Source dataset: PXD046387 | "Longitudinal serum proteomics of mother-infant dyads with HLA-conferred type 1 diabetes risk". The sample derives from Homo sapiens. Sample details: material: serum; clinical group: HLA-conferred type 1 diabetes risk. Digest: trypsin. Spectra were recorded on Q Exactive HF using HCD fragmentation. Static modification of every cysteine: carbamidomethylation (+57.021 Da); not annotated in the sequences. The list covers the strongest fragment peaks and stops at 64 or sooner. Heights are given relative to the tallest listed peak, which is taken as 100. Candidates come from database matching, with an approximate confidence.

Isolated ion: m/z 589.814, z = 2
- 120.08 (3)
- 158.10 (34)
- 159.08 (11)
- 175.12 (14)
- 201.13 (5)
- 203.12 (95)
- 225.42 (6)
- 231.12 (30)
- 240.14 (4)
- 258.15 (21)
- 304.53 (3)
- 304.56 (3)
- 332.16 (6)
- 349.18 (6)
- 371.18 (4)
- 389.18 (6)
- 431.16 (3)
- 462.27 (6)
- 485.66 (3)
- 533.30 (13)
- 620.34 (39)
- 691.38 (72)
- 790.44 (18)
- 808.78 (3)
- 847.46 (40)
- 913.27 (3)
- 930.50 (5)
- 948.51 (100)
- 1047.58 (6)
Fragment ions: {"175.12": "y1", "349.18": "y3", "462.27": "y4", "533.30": "y5", "620.34": "y6", "691.38": "y7", "790.44": "y8", "847.46": "y9", "948.51": "y10", "1047.58": "y11", "231.12": "b2", "332.16": "b3", "389.18": "b4", "930.50": "y10-H2O", "371.18": "b4-H2O", "203.12": "a2", "159.08": "int TG", "201.13": "int VT", "240.14": "int VTG-H2O", "258.15": "int VTG"}
What it could be: {"MVTGVASALSSR": 0.99}
PTMs: none | Calculated monoisotopic mass: 1177.6125 Da | Matched intensity: 89% | Bond coverage: 10 of 11 | Protein: Hemoglobin subunit gamma-2 (HBG2, P69892) | Location: 134-145 | Residues whose order the peaks leave open: none